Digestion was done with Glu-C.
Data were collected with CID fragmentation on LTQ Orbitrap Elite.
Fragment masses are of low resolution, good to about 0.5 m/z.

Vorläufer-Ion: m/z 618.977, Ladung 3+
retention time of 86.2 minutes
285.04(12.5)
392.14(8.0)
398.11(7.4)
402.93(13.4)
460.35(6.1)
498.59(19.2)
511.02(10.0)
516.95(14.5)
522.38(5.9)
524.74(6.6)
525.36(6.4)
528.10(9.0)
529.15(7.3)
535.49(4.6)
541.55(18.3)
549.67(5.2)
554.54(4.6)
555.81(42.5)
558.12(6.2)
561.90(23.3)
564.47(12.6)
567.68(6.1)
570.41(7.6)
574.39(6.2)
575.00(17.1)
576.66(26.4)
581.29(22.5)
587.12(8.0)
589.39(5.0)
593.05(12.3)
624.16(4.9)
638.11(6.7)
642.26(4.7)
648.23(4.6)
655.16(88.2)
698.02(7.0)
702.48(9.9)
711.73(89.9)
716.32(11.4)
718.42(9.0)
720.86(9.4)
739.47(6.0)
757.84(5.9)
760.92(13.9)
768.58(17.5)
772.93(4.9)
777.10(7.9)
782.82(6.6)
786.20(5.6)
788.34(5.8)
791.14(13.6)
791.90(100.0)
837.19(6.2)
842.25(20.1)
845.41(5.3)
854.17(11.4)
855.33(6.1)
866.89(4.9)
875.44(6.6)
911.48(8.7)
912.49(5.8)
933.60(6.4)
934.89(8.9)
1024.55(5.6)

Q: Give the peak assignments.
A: 285.04 (y2 +HE) | 398.11 (y3 +I) | 648.23 (y5 +HL) | 402.93 (y6²⁺ +R) | 516.95 (y8²⁺ +ID) | 655.16 (y10²⁺ +LY) | 711.73 (y11²⁺ +L) | 791.90 (y12²⁺ +C[Carbamidomethyl]) | 528.10 (y12³⁺) | 842.25 (y13²⁺ +T) | 561.90 (y13³⁺) | 702.48 (y11-H2O²⁺) | 555.81 (y13-H2O³⁺) | 642.26 (b6-H2O) | 720.86 (b12-NH3²⁺ or b12-H2O²⁺)

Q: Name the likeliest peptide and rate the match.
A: DGTC[Carbamidomethyl]LLYIDRHLIHE
P(correct): 0.99

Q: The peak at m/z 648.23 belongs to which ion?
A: m/z 648.23 is y5: the last 5 residues (HLIHE), charge 1+.

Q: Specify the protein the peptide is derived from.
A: 3-isopropylmalate dehydratase (leu2, O14289), residues 26 to 40.

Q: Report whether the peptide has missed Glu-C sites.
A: Zero missed sites.